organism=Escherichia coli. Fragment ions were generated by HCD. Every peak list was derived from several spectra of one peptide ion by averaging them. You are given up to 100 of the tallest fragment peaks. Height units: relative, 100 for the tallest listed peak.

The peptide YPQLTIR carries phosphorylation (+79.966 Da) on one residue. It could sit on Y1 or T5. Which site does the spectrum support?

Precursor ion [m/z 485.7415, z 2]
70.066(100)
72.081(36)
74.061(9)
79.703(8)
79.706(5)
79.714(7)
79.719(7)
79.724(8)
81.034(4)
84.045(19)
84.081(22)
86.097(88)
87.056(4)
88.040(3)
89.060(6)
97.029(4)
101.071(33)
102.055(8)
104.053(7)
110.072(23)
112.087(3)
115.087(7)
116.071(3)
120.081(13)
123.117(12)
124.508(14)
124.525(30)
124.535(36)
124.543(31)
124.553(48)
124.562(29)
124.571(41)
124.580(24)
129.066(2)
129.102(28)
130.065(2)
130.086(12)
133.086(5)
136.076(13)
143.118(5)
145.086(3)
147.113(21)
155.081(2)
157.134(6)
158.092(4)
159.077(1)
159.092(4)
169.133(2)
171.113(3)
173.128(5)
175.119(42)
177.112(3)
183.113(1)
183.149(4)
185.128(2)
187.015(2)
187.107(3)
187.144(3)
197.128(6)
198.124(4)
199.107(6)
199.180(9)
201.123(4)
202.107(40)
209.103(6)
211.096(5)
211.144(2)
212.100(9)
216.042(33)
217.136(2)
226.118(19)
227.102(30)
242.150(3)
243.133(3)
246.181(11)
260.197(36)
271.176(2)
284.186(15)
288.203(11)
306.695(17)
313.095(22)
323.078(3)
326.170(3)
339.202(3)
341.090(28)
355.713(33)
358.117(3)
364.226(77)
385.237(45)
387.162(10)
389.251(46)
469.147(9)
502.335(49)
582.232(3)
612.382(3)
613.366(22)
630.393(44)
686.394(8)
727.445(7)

Y1 fits y6++ at 364.226, y3 at 389.251 and y4 at 502.335; the alternative, T5, fails to. The site is Y1: Y(+79.97)PQLTIR.

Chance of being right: 0.99
Assignments: 175.12 [y1]; 288.20 [y2]; 389.25 [y3]; 502.34 [y4]; 630.39 [y5]; 727.45 [y6]; 364.23 [y6++]; 341.09 [b2]; 469.15 [b3]; 582.23 [b4]; 158.09 [y1-NH3]; 271.18 [y2-NH3]; 612.38 [y5-H2O]; 613.37 [y5-NH3]; 306.70 [y5-H2O++]; 355.71 [y6-NH3++]; 323.08 [b2-H2O]; 216.04 [a1]; 313.10 [a2]; 198.12 [int(PQ-CO)]; 226.12 [int(PQ)]; 242.15 [int(QL)]; 339.20 [int(PQL)]; 70.07 [P immonium]; 74.06 [T immonium]; 84.05 [Q-NH3 immonium]; 86.10 [L/I immonium]; 101.07 [Q immonium]; 112.09 [R-NH3 immonium]; 136.08 [Y immonium]